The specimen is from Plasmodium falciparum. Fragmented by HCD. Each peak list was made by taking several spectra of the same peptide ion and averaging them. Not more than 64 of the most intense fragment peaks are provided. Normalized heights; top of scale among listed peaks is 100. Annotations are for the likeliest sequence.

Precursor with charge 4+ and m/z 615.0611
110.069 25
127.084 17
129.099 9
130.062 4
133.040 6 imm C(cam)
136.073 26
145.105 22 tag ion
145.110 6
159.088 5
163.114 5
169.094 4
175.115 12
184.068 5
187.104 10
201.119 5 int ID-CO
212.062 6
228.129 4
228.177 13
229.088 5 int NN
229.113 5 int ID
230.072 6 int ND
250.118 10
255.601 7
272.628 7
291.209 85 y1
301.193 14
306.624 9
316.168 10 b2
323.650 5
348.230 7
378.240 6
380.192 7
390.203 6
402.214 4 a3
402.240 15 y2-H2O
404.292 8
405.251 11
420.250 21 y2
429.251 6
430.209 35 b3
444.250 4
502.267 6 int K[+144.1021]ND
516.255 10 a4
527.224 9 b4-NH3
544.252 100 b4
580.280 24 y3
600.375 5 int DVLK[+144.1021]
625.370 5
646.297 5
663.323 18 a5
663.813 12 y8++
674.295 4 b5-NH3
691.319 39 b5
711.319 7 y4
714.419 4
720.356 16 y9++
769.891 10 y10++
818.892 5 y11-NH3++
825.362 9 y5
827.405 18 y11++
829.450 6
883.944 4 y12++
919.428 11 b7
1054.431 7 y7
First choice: [+144.1021]-GNNNFIDVLK[+144.1021]NDNMC[+57.0215]EK[+144.1021] (99%)
Modified residues: an iTRAQ 4-plex tag on the N-terminus, an iTRAQ 4-plex tag on K10, carbamidomethylation on C15 and an iTRAQ 4-plex tag on K17
Elemental formula: C95[13C]9H169N28[15N]3O33S2
Calculated monoisotopic mass: 2456.2153 Da
Explained intensity: 66%
Backbone bonds with an ion: 14 of 16